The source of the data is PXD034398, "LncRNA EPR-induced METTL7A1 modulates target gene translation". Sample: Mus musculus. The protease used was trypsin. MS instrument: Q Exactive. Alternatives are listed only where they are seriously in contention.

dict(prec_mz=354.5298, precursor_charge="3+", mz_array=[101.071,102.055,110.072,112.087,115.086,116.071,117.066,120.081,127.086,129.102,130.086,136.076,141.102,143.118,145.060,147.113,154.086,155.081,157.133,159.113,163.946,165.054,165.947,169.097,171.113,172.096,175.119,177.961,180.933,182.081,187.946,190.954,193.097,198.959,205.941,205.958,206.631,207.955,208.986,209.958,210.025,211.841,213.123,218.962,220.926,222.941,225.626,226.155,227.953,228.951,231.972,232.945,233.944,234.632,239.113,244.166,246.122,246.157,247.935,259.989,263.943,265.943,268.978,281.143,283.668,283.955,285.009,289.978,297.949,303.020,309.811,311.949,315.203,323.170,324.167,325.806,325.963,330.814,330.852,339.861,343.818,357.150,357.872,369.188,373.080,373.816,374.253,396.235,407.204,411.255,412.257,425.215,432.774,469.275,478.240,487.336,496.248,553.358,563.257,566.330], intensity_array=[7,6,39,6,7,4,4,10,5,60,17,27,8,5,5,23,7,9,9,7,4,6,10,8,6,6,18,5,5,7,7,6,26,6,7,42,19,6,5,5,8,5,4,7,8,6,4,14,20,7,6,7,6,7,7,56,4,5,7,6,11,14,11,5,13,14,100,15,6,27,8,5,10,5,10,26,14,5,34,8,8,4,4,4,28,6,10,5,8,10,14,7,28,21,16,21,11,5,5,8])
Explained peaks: 147.113 y(1); 244.166 y(2); 315.203 y(3); 412.257 y(4); 206.631 y(4)²⁺; 469.275 y(5); 566.330 y(6); 283.668 y(6)²⁺; 324.167 b(3); 425.215 b(4); 496.248 b(5); 129.102 y(1)-H2O; 130.086 y(1)-NH3; 226.155 y(2)-H2O; 169.097 b(2)-H2O; 407.204 b(4)-H2O; 478.240 b(5)-H2O; 159.113 a(2); 323.170 internal APGP; 110.072 imm(H)
First choice: SVHTAPGPAPK
ID confidence: 99%
PTMs: none; Calculated mass: 1060.5665 Da; Precursor mass error: +1.0 ppm; Share of listed intensity explained: 30%; Cleavages seen: 8 of 10; Protein: Cordon-bleu protein-like 1 (Cobll1, Q3UMF0); Position in protein: 969-979; Residues the ladder does not order: S1-H3